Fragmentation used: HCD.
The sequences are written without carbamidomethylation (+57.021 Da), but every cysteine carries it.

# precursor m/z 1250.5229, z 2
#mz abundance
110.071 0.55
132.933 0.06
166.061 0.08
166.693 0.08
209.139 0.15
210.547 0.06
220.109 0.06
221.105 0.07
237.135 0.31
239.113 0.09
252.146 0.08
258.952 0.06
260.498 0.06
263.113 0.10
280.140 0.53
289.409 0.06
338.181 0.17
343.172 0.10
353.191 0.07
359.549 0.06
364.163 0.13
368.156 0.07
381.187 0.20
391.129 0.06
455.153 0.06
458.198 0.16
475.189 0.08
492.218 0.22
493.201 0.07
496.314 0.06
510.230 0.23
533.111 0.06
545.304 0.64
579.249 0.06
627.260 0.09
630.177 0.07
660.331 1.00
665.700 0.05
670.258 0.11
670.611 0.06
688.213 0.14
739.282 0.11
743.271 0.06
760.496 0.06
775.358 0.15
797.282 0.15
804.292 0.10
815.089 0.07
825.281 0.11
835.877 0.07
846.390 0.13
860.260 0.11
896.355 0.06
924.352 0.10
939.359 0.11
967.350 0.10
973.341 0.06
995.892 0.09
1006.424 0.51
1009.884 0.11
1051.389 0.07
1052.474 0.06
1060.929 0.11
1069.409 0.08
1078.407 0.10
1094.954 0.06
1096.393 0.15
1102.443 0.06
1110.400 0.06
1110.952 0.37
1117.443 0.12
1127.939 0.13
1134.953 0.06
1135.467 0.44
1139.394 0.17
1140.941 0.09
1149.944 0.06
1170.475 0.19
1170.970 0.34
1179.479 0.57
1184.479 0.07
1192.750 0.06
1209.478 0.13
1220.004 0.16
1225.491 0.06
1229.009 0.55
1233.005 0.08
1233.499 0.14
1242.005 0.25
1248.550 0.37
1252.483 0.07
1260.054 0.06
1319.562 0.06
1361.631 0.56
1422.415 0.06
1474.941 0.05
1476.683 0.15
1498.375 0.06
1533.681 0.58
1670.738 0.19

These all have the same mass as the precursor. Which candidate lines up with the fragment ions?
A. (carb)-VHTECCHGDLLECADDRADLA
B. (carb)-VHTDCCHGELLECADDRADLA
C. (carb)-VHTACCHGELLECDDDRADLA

Choice A ((carb)-VHTECCHGDLLECADDRADLA). b and y ions matched to peaks: 20 for A, 14 for B and 7 for C.

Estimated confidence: near certain, 99%
Assigned peaks: 660.331 y6, 545.304 y5, 1533.681 y14, 1179.479 y20^2, 1361.631 y12, 110.071 imm. H, 280.140 b2, 1006.424 y9, 1135.467 y10, 1110.952 y19^2, 1248.550 y11, 1170.970 y20-NH3^2, 1242.005 precursor-NH3^2, 510.230 b4, 492.218 b4-H2O, 381.187 b3, 1670.738 y15, 1170.475 y20-H2O^2, 1139.394 b9, 458.198 int(ADDR), 775.358 y7, 846.390 y8, 939.359 a7, 670.258 b5, 967.350 b7, 343.172 int(DRA), 1140.941 b19-NH3^2, 239.113 int(HT), 252.146 a2, 835.877 y15^2, 368.156 int(HTE), 353.191 a3, 1252.483 b10, 221.105 int(HT-H2O), 1102.443 y19-NH3^2, 391.129 int(TEC)